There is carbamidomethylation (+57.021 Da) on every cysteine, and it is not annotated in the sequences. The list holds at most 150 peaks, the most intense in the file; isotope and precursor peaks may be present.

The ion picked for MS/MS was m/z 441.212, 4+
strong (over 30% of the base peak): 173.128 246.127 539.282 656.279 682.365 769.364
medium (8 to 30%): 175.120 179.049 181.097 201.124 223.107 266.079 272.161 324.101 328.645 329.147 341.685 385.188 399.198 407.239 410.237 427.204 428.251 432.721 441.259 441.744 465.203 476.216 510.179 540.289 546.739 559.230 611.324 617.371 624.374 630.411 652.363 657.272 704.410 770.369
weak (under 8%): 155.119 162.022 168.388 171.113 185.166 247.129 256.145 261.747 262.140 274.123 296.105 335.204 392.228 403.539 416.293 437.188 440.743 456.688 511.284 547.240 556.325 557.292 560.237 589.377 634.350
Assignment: ELKGELYCLPCHDK
How sure: firm
Other possibilities: n/a
Modified residues: only the fixed ones
Monoisotopic mass: 1760.8226 Da
Intensity explained: 41%
Bonds covered: 9 of 13
Order not shown by the fragments: E1-G4, D13-K14
Interpreted peaks: 262.140: y2 +DK | 399.198: y3 +H | 559.230: y4 +C | 656.279: y5 +P | 328.645: y5²⁺ | 769.364: y6 +L | 385.188: y6²⁺ | 465.203: y7²⁺ +C | 546.739: y8²⁺ +Y | 428.251: b4 | 557.292: b5 +E | 456.688: y7-NH3²⁺ | 410.237: b4-H2O | 539.282: b5-H2O | 652.363: b6-H2O | 437.188: internal LYC | 510.179: internal PCHD | 329.147: y5²⁺ 13C | 540.289: b5-H2O 13C | 547.240: y8²⁺ 13C | 560.237: y4 13C | 770.369: y6 13C

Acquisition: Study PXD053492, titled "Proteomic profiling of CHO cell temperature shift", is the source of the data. Species of origin: Cricetulus griseus. Cells were lysed in RIPA buffer with sonication, then digested with trypsin by semi-automated SP3. Peptides were separated by nano C18 reversed-phase LC with a 150 min gradient and analysed by Orbitrap DDA (top 20 HCD) in positive mode. Conditions of this sample: strain: CHO-K1 (monoclonal antibody producing); material: cells; medium: SFM-II; treatment: temperature shift to 31 °C. Cleavage enzyme: trypsin. Acquisition details: instrument Orbitrap Eclipse, fragmentation HCD.